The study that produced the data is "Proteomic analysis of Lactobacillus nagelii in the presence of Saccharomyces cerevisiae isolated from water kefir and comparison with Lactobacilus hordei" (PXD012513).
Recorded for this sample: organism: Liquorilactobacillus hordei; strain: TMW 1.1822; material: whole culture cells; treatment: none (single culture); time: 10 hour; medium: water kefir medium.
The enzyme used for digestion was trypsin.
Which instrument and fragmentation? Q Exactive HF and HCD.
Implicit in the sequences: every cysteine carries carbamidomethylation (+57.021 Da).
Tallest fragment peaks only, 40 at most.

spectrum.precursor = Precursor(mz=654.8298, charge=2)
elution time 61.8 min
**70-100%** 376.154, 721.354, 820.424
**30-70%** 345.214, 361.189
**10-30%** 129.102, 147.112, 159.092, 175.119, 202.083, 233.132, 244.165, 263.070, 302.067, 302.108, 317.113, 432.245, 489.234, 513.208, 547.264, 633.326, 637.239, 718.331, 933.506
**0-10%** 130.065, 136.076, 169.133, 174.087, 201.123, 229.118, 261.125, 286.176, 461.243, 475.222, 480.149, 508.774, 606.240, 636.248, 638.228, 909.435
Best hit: IDM(ox)IVSAMSPTK
Confidence in the match: 0.99
Elemental formula: C55H97N13O19S2
Matched intensity: 63%
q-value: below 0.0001
Protein match: Amino acid ABC transporter substrate-binding protein (BSQ50_11600, A0A3Q8CHY2)
Observed mass: 1307.645 Da
Explained peaks: {"147.112": "y1", "345.214": "y3", "432.245": "y4", "721.354": "y7", "820.424": "y8", "933.506": "y9", "229.118": "b2", "376.154": "b3", "489.234": "b4", "129.102": "y1-H2O", "201.123": "a2", "461.243": "a4", "233.132": "int(M(ox)I-CO)", "261.125": "int(M(ox)I)", "263.070": "int(DM(ox))", "475.222": "int(DM(ox)IV)"}